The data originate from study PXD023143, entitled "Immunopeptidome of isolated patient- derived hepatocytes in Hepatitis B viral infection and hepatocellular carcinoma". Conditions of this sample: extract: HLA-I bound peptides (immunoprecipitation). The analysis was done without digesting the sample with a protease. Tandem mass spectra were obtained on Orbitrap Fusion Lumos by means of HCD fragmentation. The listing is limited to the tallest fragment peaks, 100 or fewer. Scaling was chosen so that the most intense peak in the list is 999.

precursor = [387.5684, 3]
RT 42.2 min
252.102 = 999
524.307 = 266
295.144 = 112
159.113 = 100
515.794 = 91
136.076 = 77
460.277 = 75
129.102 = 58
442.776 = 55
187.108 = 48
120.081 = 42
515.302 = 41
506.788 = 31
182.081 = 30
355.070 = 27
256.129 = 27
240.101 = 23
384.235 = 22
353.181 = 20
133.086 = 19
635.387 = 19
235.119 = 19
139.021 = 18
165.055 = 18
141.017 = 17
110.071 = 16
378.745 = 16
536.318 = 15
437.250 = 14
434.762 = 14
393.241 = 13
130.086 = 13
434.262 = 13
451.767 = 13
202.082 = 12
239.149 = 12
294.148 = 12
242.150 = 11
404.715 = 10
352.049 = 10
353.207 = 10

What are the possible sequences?
IQQRVVRVY (99%)

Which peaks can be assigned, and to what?
524.307 [y8^2], 515.794 [y8-NH3^2], 136.076 [imm Y], 460.277 [y7^2], 182.081 [y1], 384.235 [internal QRV], 353.181 [b3-NH3], 635.387 [y5], 536.318 [y4], 437.250 [y3], 451.767 [y7-NH3^2], 242.150 [b2]

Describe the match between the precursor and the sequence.
Taking 387.5681 as the calculated m/z, the error equals +0.7 ppm.